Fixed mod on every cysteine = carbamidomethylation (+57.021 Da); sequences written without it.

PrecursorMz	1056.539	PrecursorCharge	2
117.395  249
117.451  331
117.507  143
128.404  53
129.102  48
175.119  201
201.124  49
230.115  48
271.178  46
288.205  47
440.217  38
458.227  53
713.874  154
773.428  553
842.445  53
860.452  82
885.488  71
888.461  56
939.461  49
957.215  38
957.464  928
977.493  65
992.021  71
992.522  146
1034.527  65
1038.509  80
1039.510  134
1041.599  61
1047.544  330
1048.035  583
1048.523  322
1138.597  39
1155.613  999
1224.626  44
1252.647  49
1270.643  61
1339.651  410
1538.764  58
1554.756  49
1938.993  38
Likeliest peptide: EVTQVERDPGLDSQAAQLR, probability 0.99
Mods: none
Bond coverage: 10 of 18
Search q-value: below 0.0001
Protein match: Envoplakin (EVPL, Q92817)
Location: 1018-1036
Species: Homo sapiens
Precursor neutral mass: 2111.063 Da
Fragment assignments:
y1	175.119
a2	201.124
TQ internal	230.115
y2-NH3	271.178
y2	288.205
b4-H2O	440.217
b4	458.227
y13²⁺	713.874
y7	773.428
b7	842.445
y8	888.461
b8-H2O	939.461
b8	957.464
y18²⁺	992.021
y18²⁺ M+1	992.522
parent-H2O²⁺	1047.544
parent-NH3²⁺	1048.035
y11-NH3	1138.597
y11	1155.613
b11	1224.626
y12-H2O	1252.647
y12	1270.643
b12	1339.651
y14-NH3	1538.764
b14	1554.756

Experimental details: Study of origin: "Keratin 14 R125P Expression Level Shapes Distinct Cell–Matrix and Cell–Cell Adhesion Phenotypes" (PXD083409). The sample was sourced from Homo sapiens. Experimental condition: material: integrin adhesion complexes from keratinocytes; time: 72 h culture; extract: DTBP-crosslinked integrin adhesion complex isolation, in-gel trypsin digestion. Digestion: trypsin. The mass spectrometer used for acquisition was Q Exactive HF.